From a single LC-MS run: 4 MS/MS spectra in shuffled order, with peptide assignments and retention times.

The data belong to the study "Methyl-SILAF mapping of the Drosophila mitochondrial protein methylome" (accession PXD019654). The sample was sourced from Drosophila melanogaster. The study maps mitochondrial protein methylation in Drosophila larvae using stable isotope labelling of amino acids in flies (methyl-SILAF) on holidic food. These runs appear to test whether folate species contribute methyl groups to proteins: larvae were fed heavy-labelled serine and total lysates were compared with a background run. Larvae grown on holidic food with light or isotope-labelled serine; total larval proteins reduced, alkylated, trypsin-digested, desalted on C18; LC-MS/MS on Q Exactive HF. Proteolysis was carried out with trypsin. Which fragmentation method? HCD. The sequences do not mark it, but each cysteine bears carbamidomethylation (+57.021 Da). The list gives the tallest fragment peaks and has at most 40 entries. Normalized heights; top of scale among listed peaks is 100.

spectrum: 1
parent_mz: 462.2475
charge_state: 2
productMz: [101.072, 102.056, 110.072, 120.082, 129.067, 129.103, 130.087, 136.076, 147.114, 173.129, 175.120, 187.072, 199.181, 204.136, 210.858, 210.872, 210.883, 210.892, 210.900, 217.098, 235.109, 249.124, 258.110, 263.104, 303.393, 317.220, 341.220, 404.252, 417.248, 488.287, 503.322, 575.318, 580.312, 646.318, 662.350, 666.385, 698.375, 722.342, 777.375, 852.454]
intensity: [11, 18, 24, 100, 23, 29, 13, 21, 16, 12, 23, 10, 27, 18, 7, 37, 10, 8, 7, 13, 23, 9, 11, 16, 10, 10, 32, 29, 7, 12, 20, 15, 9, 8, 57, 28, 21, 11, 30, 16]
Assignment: AGEYVSLGK (secure)
Assignments:
a2	101.072
imm(E)	102.056
b2	129.067
y1-18	129.103
y1-17	130.087
imm(Y)	136.076
y1	147.114
y2	204.136
b3	258.110
y3	317.220
y4	404.252
y5	503.322
y6	666.385
b8	777.375
y8	852.454
RT (min): 67.5

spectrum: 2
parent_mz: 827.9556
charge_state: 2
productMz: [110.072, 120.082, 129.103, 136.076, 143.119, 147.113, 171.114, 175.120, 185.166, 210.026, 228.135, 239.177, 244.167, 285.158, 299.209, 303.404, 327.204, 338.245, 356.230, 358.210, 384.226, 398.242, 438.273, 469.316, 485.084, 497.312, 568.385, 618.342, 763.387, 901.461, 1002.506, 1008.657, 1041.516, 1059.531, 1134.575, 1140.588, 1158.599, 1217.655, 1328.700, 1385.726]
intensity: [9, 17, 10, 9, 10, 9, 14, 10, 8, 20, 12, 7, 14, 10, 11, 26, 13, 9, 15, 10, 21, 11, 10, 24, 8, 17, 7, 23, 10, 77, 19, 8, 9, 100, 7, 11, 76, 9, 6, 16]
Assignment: GLVGGIVGTPADMVNVR (secure)
Assignments:
a2	143.119
b2	171.114
y1	175.120
internal GGI	228.135
a4	299.209
b4	327.204
a5	356.230
b5	384.226
a6	469.316
b6	497.312
y5	618.342
y8	901.461
y9	1002.506
y10-18	1041.516
y10	1059.531
y11-18	1140.588
y11	1158.599
y13	1328.700
y14	1385.726
RT (min): 116.5

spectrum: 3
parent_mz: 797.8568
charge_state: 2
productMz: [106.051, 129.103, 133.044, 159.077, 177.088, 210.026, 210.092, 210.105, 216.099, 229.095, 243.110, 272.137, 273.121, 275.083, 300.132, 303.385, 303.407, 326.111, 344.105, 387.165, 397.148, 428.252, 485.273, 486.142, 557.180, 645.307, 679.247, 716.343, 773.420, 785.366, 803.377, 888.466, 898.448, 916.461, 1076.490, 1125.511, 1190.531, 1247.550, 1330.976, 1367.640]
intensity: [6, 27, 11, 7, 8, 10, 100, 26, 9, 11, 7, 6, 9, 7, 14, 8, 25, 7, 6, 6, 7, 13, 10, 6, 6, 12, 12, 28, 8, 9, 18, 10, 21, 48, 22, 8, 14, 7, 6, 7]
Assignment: KGELGCASICNGGGGAS (secure)
Assignments:
y1	106.051
imm(C(cam))	133.044
y2-18	159.077
y2	177.088
y3-18	216.099
internal NGG	229.095
internal GGGA	243.110
y4-18	273.121
internal CN	275.083
y6-18	387.165
b4	428.252
b5	485.273
b6	645.307
y8	679.247
b7	716.343
b8-18	785.366
b8	803.377
a9	888.466
b9-18	898.448
b9	916.461
b10	1076.490
b11	1190.531
b12	1247.550
RT (min): 63.5

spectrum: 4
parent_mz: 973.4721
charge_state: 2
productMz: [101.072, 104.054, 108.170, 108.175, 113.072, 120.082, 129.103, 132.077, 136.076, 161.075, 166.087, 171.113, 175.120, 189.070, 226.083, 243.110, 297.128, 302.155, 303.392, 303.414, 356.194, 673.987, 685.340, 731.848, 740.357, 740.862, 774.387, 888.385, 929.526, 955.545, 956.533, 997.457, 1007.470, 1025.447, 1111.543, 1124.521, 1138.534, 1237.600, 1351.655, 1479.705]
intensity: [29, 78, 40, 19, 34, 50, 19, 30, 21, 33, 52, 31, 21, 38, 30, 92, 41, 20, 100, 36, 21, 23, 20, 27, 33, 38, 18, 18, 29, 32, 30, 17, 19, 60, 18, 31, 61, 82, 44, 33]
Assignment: LGSSQNWDHIVNQIGMF (secure)
Assignments:
imm(Q)	101.072
imm(M)	104.054
imm(F)	120.082
internal GM-28	161.075
y1	166.087
b2	171.113
internal GM	189.070
internal QN	243.110
y2	297.128
internal IGM	302.155
internal NQI	356.194
b13-17(2+)	731.848
b13(2+)	740.357
b13(2+) 13C	740.862
b8	888.385
a9	997.457
b9	1025.447
b10	1138.534
b11	1237.600
b12	1351.655
b13	1479.705
RT (min): 137.0